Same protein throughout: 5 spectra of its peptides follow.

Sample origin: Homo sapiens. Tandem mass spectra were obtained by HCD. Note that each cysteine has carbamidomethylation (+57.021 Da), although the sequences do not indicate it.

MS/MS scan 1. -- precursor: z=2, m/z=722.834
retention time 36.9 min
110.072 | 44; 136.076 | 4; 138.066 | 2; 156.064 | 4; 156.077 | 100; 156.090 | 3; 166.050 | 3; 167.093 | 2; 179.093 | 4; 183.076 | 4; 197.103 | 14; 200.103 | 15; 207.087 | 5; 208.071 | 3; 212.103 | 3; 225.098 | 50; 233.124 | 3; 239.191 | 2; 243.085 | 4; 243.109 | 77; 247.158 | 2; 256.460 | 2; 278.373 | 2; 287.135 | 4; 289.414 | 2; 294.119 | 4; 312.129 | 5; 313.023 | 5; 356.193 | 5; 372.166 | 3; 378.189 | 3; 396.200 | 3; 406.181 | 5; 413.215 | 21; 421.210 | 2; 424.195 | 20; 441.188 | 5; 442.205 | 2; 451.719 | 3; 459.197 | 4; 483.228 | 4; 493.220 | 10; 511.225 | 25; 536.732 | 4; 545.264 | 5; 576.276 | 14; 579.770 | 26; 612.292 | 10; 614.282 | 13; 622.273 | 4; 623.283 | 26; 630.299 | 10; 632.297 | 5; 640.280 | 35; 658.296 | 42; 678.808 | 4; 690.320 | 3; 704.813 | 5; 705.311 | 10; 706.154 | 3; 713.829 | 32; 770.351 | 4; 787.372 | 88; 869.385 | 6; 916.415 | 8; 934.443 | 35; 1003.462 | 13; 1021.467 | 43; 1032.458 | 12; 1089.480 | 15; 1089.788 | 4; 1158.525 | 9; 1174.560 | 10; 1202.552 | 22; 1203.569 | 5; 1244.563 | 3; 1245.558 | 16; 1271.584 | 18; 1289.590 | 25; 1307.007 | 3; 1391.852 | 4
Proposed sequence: AQSHSFPNYGLSH
Confidence in the match: confident
What each peak is: 110.072 immonium H; 136.076 immonium Y; 138.066 y1-H2O+; 156.077 y1+; 183.076 b2-NH3+; 200.103 b2+; 212.103 internal PN; 225.098 y2-H2O+; 243.109 y2+; 287.135 b3+; 294.119 internal SHS-H2O; 312.129 internal SHS; 356.193 y3+; 372.166 internal HSF; 396.200 a4+; 406.181 b4-H2O+; 413.215 y4+; 421.210 internal YGLS; 424.195 b4+; 459.197 internal SHSF; 483.228 a5+; 493.220 b5-H2O+; 511.225 b5+; 536.732 b10-NH3++; 576.276 y5+; 579.770 y10++; 614.282 y11-H2O++; 623.283 y11++; 630.299 a6+; 640.280 b6-H2O+; 658.296 b6+; 678.808 y12-NH3++; 690.320 y6+; 713.829 precursor-H2O++; 770.351 y7-NH3+; 787.372 y7+; 869.385 b8+; 934.443 y8+; 1003.462 y9-H2O+; 1021.467 y9+; 1032.458 b9+; 1089.480 b10+; 1158.525 y10+; 1174.560 a11+; 1202.552 b11+; 1245.558 y11+; 1271.584 b12-H2O+; 1289.590 b12+

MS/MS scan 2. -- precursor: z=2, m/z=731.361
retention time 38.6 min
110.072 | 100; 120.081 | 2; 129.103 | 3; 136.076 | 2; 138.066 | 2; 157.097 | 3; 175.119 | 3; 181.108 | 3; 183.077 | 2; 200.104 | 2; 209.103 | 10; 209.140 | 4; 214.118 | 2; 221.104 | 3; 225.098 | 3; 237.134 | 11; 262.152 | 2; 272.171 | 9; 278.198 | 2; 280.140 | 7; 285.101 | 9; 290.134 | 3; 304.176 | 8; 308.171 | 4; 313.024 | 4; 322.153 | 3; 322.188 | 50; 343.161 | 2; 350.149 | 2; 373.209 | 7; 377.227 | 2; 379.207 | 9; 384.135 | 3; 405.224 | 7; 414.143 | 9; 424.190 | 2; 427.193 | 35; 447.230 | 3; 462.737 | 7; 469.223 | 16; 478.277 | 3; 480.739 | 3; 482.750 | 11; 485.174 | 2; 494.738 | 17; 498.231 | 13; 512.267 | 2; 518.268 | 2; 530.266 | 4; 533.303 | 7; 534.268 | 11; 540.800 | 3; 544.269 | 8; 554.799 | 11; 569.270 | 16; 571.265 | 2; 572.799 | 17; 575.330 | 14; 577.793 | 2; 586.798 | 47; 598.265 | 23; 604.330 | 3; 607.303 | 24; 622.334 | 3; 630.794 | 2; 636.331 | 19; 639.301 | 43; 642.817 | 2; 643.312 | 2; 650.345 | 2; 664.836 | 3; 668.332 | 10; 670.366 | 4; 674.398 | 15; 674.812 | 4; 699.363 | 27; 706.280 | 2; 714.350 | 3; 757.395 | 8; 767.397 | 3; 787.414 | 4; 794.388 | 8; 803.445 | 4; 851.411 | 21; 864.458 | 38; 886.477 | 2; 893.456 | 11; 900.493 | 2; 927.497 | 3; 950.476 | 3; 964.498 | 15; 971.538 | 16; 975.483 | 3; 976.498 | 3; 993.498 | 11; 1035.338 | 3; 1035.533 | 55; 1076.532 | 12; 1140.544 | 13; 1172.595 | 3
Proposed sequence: LAHM[Oxidation]EPVVAAHVGD
Confidence in the match: confident
What each peak is: 110.072 immonium H; 129.103 internal VG-CO; 157.097 internal VG; 181.108 internal AH-CO; 209.103 internal AH; 209.140 internal HV-CO; 237.134 internal HV; 280.140 internal AAH; 285.101 internal HM[Oxidation]; 290.134 y3+; 304.176 b3-H2O+; 308.171 internal AHV; 322.188 b3+; 379.207 internal VAAH; 405.224 b4-CH4SO+; 414.143 internal HM[Oxidation]E; 427.193 y4+; 447.230 b8++; 469.223 b4+; 482.750 b9++; 498.231 y5+; 518.268 b10++; 534.268 b5-CH4SO+; 569.270 y6+; 575.330 internal PVVAAH; 577.793 b11-H2O++; 586.798 b11++; 598.265 b5+; 607.303 y12-CH4SO++; 636.331 b12++; 639.301 y12++; 642.817 y13-CH4SO++; 668.332 y7+; 674.812 y13++; 699.363 precursor-CH4SO++; 767.397 y8+; 794.388 b7+; 864.458 y9+; 893.456 b8+; 900.493 b9-CH4SO+; 964.498 b9+; 975.483 y10-H2O+; 993.498 y10+; 1035.533 b10+; 1076.532 y11-CH4SO+; 1140.544 y11+; 1172.595 b11+

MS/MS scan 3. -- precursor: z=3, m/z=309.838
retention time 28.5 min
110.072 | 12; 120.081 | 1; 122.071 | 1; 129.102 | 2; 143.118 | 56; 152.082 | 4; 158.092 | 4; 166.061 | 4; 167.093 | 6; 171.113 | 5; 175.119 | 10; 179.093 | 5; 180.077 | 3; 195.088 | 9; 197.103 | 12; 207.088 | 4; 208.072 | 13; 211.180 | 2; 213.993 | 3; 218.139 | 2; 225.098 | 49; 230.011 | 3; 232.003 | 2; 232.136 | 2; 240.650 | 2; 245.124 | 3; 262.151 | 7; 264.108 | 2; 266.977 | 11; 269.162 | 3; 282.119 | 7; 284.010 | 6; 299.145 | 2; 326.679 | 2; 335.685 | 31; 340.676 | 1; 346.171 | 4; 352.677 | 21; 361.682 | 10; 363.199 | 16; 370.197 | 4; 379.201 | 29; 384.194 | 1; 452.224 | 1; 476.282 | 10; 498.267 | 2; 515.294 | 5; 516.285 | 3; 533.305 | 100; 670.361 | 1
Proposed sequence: GLSHGLTSR
Confidence in the match: confident
What each peak is: 110.072 immonium H; 143.118 a2+; 158.092 y1-NH3+; 167.093 internal HG-CO; 171.113 b2+; 175.119 y1+; 195.088 internal HG; 197.103 internal SH-CO; 207.088 internal SH-H2O; 225.098 internal SH; 245.124 y2-NH3+; 262.151 y2+; 264.108 internal SHG-H2O; 282.119 internal SHG; 326.679 y6-H2O++; 335.685 y6++; 346.171 y3-NH3+; 363.199 y3+; 370.197 y7-H2O++; 379.201 y7++; 452.224 b5+; 476.282 y4+; 515.294 y5-H2O+; 533.305 y5+; 670.361 y6+

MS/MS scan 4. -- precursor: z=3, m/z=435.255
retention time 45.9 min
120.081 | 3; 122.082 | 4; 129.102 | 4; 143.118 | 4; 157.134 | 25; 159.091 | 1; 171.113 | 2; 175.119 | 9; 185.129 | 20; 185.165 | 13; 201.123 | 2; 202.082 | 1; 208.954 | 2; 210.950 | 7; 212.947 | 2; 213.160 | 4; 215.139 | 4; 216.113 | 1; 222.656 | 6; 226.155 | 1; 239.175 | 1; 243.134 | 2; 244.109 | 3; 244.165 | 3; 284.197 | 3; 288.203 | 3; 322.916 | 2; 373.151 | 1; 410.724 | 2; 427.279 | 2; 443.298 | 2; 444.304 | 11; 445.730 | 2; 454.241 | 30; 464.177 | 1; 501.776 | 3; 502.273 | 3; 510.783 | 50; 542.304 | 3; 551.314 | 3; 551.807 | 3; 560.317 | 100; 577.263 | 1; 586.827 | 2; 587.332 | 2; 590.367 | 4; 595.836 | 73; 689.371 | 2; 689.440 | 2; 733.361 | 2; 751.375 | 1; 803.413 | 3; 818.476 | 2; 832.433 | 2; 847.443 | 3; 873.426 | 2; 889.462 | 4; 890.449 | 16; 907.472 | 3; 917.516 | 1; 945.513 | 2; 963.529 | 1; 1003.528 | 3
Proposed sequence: LAVISNFDRRL
Confidence in the match: confident
What each peak is: 120.081 immonium F; 143.118 internal AV-CO; 157.134 a2+; 171.113 internal AV; 185.129 b2+; 185.165 internal VI-CO; 201.123 internal IS; 202.082 internal SN; 213.160 internal VI; 222.656 y3++; 284.197 b3+; 288.203 y2+; 410.724 y6++; 427.279 y3-NH3+; 444.304 y3+; 445.730 y7-NH3++; 454.241 y7++; 464.177 internal SNFD; 501.776 y8-H2O++; 502.273 y8-NH3++; 510.783 y8++; 542.304 y4-NH3+; 551.314 y9-H2O++; 551.807 y9-NH3++; 560.317 y9++; 586.827 b10++; 587.332 b10++ 13C; 595.836 y10++; 689.371 y5-NH3+; 803.413 y6-NH3+; 889.462 y7-H2O+; 890.449 y7-NH3+; 907.472 y7+; 1003.528 y8-NH3+

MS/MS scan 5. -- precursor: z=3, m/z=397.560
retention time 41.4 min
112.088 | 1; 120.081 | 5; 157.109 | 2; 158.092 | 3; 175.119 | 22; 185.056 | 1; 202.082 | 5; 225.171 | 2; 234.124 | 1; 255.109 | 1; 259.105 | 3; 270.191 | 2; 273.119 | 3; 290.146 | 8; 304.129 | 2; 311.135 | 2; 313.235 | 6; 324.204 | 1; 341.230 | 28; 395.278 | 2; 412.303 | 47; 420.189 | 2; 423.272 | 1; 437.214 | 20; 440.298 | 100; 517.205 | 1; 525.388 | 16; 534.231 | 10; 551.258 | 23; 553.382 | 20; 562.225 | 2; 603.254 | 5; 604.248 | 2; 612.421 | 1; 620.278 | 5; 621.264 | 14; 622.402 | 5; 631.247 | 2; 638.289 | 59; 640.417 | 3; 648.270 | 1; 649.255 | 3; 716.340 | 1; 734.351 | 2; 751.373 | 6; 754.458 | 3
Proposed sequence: RLAVISNFDR
Confidence in the match: confident
What each peak is: 112.088 immonium R-NH3; 120.081 immonium F; 157.109 y1-H2O+; 158.092 y1-NH3+; 175.119 y1+; 202.082 internal SN; 270.191 b2+; 273.119 y2-NH3+; 290.146 y2+; 311.135 y5-NH3++; 313.235 a3+; 324.204 b3-NH3+; 341.230 b3+; 412.303 a4+; 420.189 y3-NH3+; 423.272 b4-NH3+; 437.214 y3+; 440.298 b4+; 525.388 a5+; 534.231 y4-NH3+; 551.258 y4+; 553.382 b5+; 612.421 a6+; 620.278 y5-H2O+; 621.264 y5-NH3+; 622.402 b6-H2O+; 638.289 y5+; 640.417 b6+; 734.351 y6-NH3+; 751.373 y6+; 754.458 b7+

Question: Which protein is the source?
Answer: Haloacid dehalogenase-like hydrolase domain-containing protein 3 (HDHD3, Q9BSH5).

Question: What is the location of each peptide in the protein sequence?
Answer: AQSHSFPNYGLSH (55-67), GLSHGLTSR (64-72), RLAVISNFDR (130-139), LAVISNFDRRL (131-141), LAHMEPVVAAHVGD (179-192).

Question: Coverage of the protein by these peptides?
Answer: Coverage: 44 of 251 residues, 18%.